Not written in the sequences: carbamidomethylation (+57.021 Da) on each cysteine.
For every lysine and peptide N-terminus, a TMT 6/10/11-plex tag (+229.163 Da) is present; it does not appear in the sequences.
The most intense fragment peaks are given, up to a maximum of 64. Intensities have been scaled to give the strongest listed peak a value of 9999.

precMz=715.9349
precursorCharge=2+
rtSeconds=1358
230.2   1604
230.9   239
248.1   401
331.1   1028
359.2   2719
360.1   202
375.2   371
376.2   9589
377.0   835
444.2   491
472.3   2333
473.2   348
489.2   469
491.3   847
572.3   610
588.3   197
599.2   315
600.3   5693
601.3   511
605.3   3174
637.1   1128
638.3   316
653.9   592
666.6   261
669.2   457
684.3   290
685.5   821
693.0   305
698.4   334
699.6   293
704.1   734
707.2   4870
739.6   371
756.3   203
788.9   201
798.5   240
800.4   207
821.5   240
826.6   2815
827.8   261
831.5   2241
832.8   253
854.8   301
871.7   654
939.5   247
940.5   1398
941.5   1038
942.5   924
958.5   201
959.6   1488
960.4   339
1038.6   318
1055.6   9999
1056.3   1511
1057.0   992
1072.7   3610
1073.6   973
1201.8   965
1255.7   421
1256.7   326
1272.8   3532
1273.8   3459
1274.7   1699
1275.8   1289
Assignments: 376.2 = y1, 491.3 = y2, 605.3 = y3, 831.5 = y5, 959.6 = y6, 1072.7 = y7, 359.2 = b1, 472.3 = b2, 600.3 = b3, 826.6 = b5, 940.5 = b6, 1055.6 = b7, 588.3 = y3-17, 1038.6 = b7-17, 331.1 = a1, 444.2 = a2, 572.3 = a3, 707.2 = precursor-18^2, 360.1 = b1 M+1, 601.3 = b3 M+1, 941.5 = b6 M+1, 960.4 = y6 M+1, 1073.6 = y7 M+1
Proposed peptide: ELQLLNDK
Probability correct: 99%
Modified residues: only the fixed ones | Molecular formula: C58[13C]8H113N13[15N]2O19 | Precursor mass error: +0.4 ppm | Matched intensity: 66% | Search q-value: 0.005 | Protein: Centromere protein F (CENPF, P49454) | Protein's organism: Homo sapiens | Neutral mass: 1429.855 Da | Residues whose order the peaks leave open: none

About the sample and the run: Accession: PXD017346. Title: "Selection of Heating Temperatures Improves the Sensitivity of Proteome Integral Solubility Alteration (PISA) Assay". The sample under study is from Homo sapiens. The sample: material: cell line lysate. Digestion of the proteins employed trypsin. Peptides were fragmented with CID and the spectra were recorded on Orbitrap Fusion. The fragment scans are low resolution (about ±0.5 m/z).